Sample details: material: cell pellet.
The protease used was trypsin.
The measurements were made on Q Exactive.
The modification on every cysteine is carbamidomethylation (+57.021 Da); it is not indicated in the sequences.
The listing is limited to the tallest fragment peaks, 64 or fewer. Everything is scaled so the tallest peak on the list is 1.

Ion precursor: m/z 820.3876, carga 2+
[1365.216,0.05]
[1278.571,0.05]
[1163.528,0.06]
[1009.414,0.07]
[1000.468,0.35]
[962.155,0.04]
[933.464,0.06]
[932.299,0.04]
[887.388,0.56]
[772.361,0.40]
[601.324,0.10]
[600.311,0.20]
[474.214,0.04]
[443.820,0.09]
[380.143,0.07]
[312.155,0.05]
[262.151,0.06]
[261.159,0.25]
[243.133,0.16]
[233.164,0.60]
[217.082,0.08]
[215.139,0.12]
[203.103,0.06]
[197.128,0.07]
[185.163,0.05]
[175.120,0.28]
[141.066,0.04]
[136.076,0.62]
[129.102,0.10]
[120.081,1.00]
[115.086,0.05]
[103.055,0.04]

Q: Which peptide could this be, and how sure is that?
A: FLTDYLN(+0.98)GDVYYR
Conf.: very high

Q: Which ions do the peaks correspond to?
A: 120.081 -> Imm-F, 136.076 -> Imm-Y, 175.120 -> y1+, 197.128 -> internal LT-H2O, 215.139 -> internal LT, 217.082 -> internal TD, 233.164 -> a2+, 261.159 -> b2+, 380.143 -> internal TDY, 600.311 -> y4+, 772.361 -> y6+, 887.388 -> y7+, 1000.468 -> y8+, 1163.528 -> y9+, 1278.571 -> y10+

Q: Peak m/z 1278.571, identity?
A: m/z 1278.571 is assigned as y10+, that is, the last 10 residues (DYLNGDVYYR), charge 1+.

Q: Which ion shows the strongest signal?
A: Ion: Imm-F. m/z: 120.081. Corresponds to the immonium ion of phenylalanine.